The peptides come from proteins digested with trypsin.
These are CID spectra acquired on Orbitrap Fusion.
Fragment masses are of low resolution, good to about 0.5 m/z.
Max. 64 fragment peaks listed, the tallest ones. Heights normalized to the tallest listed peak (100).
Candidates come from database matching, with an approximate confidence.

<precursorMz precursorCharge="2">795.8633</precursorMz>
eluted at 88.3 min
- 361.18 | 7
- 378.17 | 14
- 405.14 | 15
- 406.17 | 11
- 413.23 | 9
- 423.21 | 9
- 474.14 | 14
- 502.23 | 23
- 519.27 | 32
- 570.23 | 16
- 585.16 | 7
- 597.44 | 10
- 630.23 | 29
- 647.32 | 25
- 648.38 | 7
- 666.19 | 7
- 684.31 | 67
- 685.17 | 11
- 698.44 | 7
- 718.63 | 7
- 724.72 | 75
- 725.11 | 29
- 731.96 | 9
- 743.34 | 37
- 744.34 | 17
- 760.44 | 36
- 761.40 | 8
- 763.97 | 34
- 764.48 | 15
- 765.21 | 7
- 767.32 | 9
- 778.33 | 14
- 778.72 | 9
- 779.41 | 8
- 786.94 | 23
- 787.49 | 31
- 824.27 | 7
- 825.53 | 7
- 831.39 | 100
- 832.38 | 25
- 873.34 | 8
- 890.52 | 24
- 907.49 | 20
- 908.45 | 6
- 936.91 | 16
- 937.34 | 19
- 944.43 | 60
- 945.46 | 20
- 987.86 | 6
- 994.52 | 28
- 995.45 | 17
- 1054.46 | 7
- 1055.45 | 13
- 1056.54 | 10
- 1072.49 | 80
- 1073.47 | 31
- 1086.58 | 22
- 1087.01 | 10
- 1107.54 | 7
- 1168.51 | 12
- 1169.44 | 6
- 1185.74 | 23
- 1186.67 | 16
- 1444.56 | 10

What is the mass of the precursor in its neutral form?
Subtract 1.00728 from the m/z and multiply the result by 2: 1589.712 Da.

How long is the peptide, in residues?
Its length is 13 residues.

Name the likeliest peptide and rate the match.
AGNYLQIFNM(+15.99)EM(+15.99)K
Confidence in the match: very high, 99%

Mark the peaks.
mz,ion
378.17,a4
405.14,y3-H2O
423.21,y3
502.23,b5-NH3
519.27,b5
570.23,y4
630.23,b6-NH3
647.32,b6
648.38,b6 M+1
666.19,y5-H2O
684.31,y5
685.17,y5 M+1
731.96,y11(2+)
743.34,b7-NH3
744.34,b7-NH3 M+1
760.44,b7
761.40,b7 M+1
786.94,parent-H2O(2+)
831.39,y6
832.38,y6 M+1
890.52,b8-NH3
907.49,b8
908.45,b8 M+1
944.43,y7
945.46,y7 M+1
1054.46,y8-H2O
1055.45,y8-NH3
1056.54,y8-NH3 M+1
1072.49,y8
1073.47,y8 M+1
1168.51,b10
1169.44,b10 M+1
1444.56,b12

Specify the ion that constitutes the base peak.
m/z 831.39, ion y6, the last 6 residues (FNMEMK), charge 1+.

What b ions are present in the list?
b5, b6, b7, b8, b10 and b12.

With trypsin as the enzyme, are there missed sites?
There are none.